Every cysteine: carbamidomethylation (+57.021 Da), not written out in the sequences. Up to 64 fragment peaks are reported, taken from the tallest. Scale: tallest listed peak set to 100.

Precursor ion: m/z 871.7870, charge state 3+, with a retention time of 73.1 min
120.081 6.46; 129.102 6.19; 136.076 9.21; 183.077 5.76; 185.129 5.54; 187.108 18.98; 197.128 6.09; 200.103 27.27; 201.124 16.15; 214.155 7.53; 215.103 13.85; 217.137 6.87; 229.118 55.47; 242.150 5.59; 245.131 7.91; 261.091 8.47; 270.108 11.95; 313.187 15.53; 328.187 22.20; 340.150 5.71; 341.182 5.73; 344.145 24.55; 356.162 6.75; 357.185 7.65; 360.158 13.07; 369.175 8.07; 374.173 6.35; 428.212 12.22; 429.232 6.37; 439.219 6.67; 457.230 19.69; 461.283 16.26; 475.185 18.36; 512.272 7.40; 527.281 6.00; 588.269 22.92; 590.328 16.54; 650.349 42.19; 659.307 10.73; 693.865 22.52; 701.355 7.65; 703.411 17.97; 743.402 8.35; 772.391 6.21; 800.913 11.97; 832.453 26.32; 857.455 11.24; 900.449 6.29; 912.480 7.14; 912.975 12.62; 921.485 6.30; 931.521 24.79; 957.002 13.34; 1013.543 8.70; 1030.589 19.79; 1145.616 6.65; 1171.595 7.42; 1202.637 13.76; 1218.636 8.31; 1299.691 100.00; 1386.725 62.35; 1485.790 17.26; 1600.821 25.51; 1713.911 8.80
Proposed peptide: IDVEMLAQIDVSPGDVVEIEGTRK
Est. probability: 99%
Mods: none
Elemental formula: C112H189N29O40S
Theoretical neutral mass: 2612.3367 Da
Intensity explained: 92%
Cleavages seen: 19 of 23
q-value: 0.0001
Residues the ladder does not order: I1-D2, G21-K24
Identified fragments: y(4) at 461.283; y(5) at 590.328; y(6) at 703.411; y(7) at 832.453; y(8) at 931.521; y(9) at 1030.589; y(10) at 1145.616; y(11) at 1202.637; y(12) at 1299.691; y(12) 2+ at 650.349; y(13) at 1386.725; y(13) 2+ at 693.865; y(14) at 1485.790; y(14) 2+ at 743.402; y(15) at 1600.821; y(15) 2+ at 800.913; y(16) at 1713.911; y(16) 2+ at 857.455; y(17) 2+ at 921.485; y(18) 2+ at 957.002; b(2) at 229.118; b(3) at 328.187; b(4) at 457.230; b(5) at 588.269; b(6) at 701.355; b(7) at 772.391; b(8) at 900.449; b(9) at 1013.543; y(1)-H2O at 129.102; y(17)-H2O 2+ at 912.480; y(17)-NH3 2+ at 912.975; b(4)-H2O at 439.219; a(2) at 201.124; a(4) at 429.232; int(LA) at 185.129; int(VS) at 187.108; int(AQ) at 200.103; int(QI-CO) at 214.155; int(DV) at 215.103; int(ML-CO) at 217.137; int(QI) at 242.150; int(ML) at 245.131; int(EM) at 261.091; int(PGD) at 270.108; int(LAQ) at 313.187; int(VSPG) at 341.182; int(DVE) at 344.145; int(EML-H2O) at 356.162; int(VEM) at 360.158; int(PGDV) at 369.175; int(EML) at 374.173; int(AQID) at 428.212; int(DVEM) at 475.185

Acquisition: Experimental condition: organism: Metallosphaera javensis; material: whole cells; treatment: none (host monoculture). Peptides were produced with trypsin as the protease. Data were collected with HCD fragmentation on Orbitrap Exploris 480.